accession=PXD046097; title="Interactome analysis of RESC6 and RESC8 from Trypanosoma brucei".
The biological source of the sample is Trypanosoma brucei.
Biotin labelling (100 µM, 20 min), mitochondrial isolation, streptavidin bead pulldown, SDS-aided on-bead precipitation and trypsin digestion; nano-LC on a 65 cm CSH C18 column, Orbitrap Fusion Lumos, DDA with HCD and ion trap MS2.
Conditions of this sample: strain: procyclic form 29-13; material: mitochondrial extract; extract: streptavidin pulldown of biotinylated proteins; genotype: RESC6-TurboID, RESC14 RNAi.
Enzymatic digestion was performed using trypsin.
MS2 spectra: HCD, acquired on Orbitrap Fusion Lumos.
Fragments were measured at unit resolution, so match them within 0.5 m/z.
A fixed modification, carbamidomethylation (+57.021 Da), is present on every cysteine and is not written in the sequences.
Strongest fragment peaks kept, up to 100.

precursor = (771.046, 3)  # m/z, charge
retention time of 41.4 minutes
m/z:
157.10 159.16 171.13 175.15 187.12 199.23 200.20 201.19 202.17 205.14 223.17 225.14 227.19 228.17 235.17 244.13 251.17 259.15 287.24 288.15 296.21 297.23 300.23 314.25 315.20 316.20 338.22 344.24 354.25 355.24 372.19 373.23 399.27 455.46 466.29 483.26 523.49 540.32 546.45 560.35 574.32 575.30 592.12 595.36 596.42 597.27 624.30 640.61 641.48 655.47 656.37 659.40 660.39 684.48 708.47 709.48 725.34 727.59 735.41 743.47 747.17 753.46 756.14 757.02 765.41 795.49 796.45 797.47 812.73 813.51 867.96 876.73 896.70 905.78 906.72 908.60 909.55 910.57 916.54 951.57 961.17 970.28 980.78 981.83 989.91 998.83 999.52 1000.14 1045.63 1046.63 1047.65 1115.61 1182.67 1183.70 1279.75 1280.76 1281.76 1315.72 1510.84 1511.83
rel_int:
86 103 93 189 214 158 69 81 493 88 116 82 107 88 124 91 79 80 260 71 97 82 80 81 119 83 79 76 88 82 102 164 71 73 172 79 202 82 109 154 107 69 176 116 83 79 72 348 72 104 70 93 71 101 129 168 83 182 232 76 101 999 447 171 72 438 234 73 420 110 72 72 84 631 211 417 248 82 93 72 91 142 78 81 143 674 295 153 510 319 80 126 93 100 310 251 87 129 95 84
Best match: SGGLGEGELGSSPHHLSLEQYR with an M+1 precursor (good, 90%)
PTMs: none
Formula: C98H152N30O35
Calculated mass: 2309.1036 Da
Explained intensity: 54%
Precursor neutral mass: 2310.116 Da (M+1 peak)
Peak labels:
| m/z | ion |
|---|---|
| 175.15 | y1 |
| 202.17 | b3 |
| 251.17 | b6^2 |
| 287.24 | a4 |
| 315.20 | b4 |
| 338.22 | y2 |
| 354.25 | b5-H2O |
| 372.19 | b5 |
| 466.29 | y3 |
| 483.26 | b6-H2O |
| 523.49 | y8^2 |
| 540.32 | b7-H2O |
| 592.12 | y9^2 |
| 595.36 | y4 |
| 624.30 | b14-H2O^2 |
| 640.61 | y10^2 |
| 659.40 | a8 |
| 708.47 | y5 |
| 727.59 | y12^2 |
| 756.14 | y13^2 |
| 795.49 | y6 |
| 796.45 | y6 M+1 |
| 812.73 | y14^2 |
| 867.96 | y15-H2O^2 |
| 896.70 | y16-H2O^2 |
| 905.78 | y16^2 |
| 908.60 | y7 |
| 909.55 | y7 M+1 |
| 961.17 | y17-H2O^2 |
| 970.28 | y17^2 |
| 998.83 | y18^2 |
| 1045.63 | y8 |
| 1046.63 | y8 M+1 |
| 1182.67 | y9 |
| 1279.75 | y10 |
| 1280.76 | y10 M+1 |
| 1510.84 | y13 |
| 1511.83 | y13 M+1 |